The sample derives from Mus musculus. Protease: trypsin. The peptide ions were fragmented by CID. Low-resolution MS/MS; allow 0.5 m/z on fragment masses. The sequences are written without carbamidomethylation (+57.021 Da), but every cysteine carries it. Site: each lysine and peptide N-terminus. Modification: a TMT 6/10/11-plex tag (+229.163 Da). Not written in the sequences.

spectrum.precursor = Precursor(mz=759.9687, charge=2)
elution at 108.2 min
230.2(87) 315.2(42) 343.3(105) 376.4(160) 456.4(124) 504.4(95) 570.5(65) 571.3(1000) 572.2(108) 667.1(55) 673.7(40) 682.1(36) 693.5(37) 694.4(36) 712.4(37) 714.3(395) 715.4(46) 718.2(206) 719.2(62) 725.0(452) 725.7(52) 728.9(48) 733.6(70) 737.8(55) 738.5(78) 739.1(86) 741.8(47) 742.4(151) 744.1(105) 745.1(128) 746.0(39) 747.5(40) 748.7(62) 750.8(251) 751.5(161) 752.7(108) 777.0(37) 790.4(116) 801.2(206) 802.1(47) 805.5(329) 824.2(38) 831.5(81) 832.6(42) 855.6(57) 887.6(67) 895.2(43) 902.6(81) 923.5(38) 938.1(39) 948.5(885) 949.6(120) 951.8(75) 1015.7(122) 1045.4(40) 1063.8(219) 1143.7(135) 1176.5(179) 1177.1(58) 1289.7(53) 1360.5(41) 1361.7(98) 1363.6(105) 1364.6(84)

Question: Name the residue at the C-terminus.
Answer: Residue: lysine (K).

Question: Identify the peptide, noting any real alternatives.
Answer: LLDFSPIQK
How sure: confident, 99%

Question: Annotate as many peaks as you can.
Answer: y1 = 376.4 | y2 = 504.4 | y4 = 714.3 | y6 = 948.5 | y7 = 1063.8 | y8 = 1176.5 | b1 = 343.3 | b2 = 456.4 | b3 = 571.3 | b4 = 718.2 | b5 = 805.5 | b6 = 902.6 | b7 = 1015.7 | b8 = 1143.7 | a1 = 315.2 | prec-H2O++ = 750.8 | b3 isotope = 572.2 | y4 isotope = 715.4 | b4 isotope = 719.2 | y6 isotope = 949.6

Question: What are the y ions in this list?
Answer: y1, y2, y4, y6, y7 and y8.

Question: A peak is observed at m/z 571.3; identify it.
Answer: m/z 571.3, ion b3, the first 3 residues (LLD), charge 1+.

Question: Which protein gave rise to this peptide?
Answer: X-linked retinitis pigmentosa GTPase regulator (Rpgr, Q9R0X5), residues 514 to 522.